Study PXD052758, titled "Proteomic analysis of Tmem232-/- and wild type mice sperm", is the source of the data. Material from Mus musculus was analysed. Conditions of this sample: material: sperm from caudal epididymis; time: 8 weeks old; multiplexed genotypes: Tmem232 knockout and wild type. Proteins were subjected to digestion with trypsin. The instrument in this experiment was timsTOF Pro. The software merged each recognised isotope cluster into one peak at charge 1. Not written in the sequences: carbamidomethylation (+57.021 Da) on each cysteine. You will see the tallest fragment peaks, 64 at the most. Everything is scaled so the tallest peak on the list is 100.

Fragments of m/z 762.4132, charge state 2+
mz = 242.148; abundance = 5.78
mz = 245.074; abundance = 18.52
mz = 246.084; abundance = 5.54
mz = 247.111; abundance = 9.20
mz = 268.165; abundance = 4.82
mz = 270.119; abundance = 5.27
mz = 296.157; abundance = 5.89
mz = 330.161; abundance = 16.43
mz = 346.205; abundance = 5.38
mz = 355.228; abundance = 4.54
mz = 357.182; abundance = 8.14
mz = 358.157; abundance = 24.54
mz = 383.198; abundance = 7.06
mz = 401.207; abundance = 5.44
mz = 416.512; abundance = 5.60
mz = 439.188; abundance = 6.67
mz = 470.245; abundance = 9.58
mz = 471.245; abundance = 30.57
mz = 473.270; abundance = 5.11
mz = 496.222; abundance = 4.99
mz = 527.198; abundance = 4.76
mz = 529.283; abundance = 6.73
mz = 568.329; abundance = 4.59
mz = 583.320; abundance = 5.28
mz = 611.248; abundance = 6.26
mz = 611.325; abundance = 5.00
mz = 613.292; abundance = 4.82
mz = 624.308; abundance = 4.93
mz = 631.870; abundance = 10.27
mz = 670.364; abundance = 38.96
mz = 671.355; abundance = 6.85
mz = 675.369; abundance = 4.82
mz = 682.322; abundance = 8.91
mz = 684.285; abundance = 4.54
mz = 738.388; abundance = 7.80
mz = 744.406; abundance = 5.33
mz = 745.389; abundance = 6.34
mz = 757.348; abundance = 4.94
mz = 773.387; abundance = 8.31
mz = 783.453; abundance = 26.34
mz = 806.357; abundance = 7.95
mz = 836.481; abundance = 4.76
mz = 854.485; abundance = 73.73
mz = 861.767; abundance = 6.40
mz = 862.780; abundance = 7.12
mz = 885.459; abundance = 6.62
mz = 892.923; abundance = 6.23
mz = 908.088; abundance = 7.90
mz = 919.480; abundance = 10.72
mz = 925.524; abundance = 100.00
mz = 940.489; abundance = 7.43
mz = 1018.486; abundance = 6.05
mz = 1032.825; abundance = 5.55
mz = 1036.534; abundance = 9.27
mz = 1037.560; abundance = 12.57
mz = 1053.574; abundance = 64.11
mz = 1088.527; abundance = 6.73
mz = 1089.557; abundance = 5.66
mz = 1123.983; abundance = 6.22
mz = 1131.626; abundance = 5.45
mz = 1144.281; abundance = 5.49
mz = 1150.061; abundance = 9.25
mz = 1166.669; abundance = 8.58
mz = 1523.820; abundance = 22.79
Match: DELLQAALSLSHAR
Probability correct: 99%
Mods: none; Theoretical neutral mass: 1522.8104 Da; Precursor mass error: +1.0 ppm; Share of listed intensity explained: 63%; Residues whose order the peaks leave open: D1-E2, S11-A13
Peak assignments: 925.524 (y9), 854.485 (y8), 1053.574 (y10), 670.364 (y6), 471.245 (b4), 783.453 (y7), 358.157 (b3), 1523.820 (parent), 245.074 (b2), 330.161 (a3), 1037.560 (b10-NH3), 631.870 (y12-NH3(2+)), 470.245 (y4), 1036.534 (y10-NH3), 1166.669 (y11), 242.148 (int. LQ), 583.320 (y5), 675.369 (b13(2+)), 836.481 (y8-H2O)